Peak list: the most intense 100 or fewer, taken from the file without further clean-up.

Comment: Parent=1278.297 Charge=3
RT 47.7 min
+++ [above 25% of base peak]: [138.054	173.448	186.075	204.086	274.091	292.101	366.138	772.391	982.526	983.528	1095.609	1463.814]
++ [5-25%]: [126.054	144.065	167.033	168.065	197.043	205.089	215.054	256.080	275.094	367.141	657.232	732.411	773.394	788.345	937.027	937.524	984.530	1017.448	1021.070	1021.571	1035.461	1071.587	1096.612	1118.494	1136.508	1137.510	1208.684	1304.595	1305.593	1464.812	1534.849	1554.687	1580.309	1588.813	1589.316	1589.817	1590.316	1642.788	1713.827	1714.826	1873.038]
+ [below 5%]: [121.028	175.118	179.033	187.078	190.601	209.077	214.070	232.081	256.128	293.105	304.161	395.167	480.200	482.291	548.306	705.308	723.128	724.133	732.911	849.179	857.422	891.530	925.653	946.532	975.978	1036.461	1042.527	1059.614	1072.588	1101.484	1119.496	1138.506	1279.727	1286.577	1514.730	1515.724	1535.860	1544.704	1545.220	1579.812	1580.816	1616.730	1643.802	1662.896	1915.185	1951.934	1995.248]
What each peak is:
175.118  y1 +R
304.161  y2 +E
772.391  y7
982.526  y9 +PL
1095.609  y10 +L
548.306  y10++
1208.684  y11 +I
1463.814  y14 +PSA
732.411  y14++
1534.849  y15 +A
1662.896  y16 +Q
1873.038  y18 +PI
937.027  y18++
1021.070  y20++ +PA
1071.587  y21++ +T
705.308  b6
1035.461  b9 +TTQ
1136.508  b10 +T
1304.595  b12 +PA
1514.730  b14 +PI
1642.788  b15 +Q
1713.827  b16 +A
788.345  b7-H2O
1017.448  b9-H2O
1118.494  b10-H2O
1286.577  b12-H2O
1951.934  b19-NH3
138.054  ox HexNAc fragment
144.065  ox HexNAc fragment
168.065  ox HexNAc-2H2O
186.075  ox HexNAc-H2O
204.086  ox HexNAc
274.091  ox NeuAc-H2O
292.101  ox NeuAc
366.138  ox HexHexNAc
657.232  ox HexHexNAcNeuAc
1588.813  Y0++
256.128  internal APS
482.291  internal PSAIL
187.078  ox HexNAc-H2O isotope
205.089  ox HexNAc isotope
275.094  ox NeuAc-H2O isotope
293.105  ox NeuAc isotope
367.141  ox HexHexNAc isotope
732.911  y14++ isotope
773.394  y7 isotope
937.524  y18++ isotope
983.528  y9 isotope
984.530  y9 2nd isotope
1021.571  y20++ isotope
1036.461  b9 isotope
1096.612  y10 isotope
1119.496  b10-H2O isotope
1137.510  b10 isotope
1138.506  b10 2nd isotope
1305.593  b12 isotope
1464.812  y14 isotope
1515.724  b14 isotope
1535.860  y15 isotope
1589.316  Y0++ isotope
1589.817  Y0++ 2nd isotope
1590.316  Y0++ 3rd isotope
1643.802  b15 isotope
1714.826  b16 isotope
Likeliest peptide: IEETTMTTQTPAPIQAPSAILPLPGQSVER and O-linked sugar of composition HexNAc1Hex1NeuAc1 (+656.228 Da), position not fixed by the fragments
Confidence: very likely, 90%
Could also be: none found
Neutral mass: 3831.869 Da

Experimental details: The sample: organism: Homo sapiens; material: purified holo-transferrin coupled to thiorhodamine singlet oxygen generator; biocytin-hydrazide: 5 mM; method: nanoLC reversed phase C18, Orbitrap Fusion Lumos, data-dependent acquisition. The peptides come from proteins digested with trypsin. Precursors were fragmented using HCD.